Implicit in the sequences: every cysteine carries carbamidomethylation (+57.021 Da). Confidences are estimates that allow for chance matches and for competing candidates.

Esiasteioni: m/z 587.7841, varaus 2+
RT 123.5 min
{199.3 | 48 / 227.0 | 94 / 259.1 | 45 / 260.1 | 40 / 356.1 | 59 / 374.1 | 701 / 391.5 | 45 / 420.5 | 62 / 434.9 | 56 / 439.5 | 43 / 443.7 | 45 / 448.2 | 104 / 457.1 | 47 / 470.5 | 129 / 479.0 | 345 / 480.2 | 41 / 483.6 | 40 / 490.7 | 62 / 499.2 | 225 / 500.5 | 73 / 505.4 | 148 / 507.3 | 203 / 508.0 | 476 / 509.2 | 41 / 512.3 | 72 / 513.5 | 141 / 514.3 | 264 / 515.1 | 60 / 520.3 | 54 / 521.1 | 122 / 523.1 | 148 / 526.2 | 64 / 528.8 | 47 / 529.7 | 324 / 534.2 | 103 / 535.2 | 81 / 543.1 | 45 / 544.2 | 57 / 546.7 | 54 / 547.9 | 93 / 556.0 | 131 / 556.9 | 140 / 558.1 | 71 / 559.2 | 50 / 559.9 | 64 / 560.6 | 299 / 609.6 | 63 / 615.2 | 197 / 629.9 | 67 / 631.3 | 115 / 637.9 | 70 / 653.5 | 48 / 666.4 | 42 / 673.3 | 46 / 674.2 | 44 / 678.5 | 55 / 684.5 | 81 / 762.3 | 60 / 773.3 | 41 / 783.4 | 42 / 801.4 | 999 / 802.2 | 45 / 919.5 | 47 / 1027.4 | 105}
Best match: DPSLFAGLPEE - 0.99
PTMs: none | Molecular formula: C53H79N11O19 | Monoisotopic mass: 1173.5554 Da | Cleavages seen: 5 of 10 | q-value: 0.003 | Protein: Maintenance of telomere capping protein 1 (SPCC1322.09, O94548) | Location: 425-435 | Taxon: Schizosaccharomyces pombe | Order taken from the database: D1-L4, G7-L8, P9-E10
Peak annotations:
- 259.1: y(2)-H2O+
- 356.1: y(3)-H2O+
- 374.1: y(3)+
- 526.2: y(5)-H2O+
- 544.2: y(5)+
- 615.2: y(6)+
- 631.3: b(6)+
- 762.3: y(7)+
- 773.3: a(8)+
- 783.4: b(8)-H2O+
- 801.4: b(8)+
- 802.2: b(8)+ iso1
- 1027.4: b(10)+

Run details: This one is from Schizosaccharomyces pombe OY26. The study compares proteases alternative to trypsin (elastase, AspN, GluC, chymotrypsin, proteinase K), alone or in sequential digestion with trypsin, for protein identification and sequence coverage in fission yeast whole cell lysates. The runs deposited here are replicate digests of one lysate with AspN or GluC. The peptides come from proteins digested with Asp-N. For these measurements the instrument was LTQ Orbitrap Elite and fragmentation was done by CID. Fragments were measured at unit resolution, so match them within 0.5 m/z.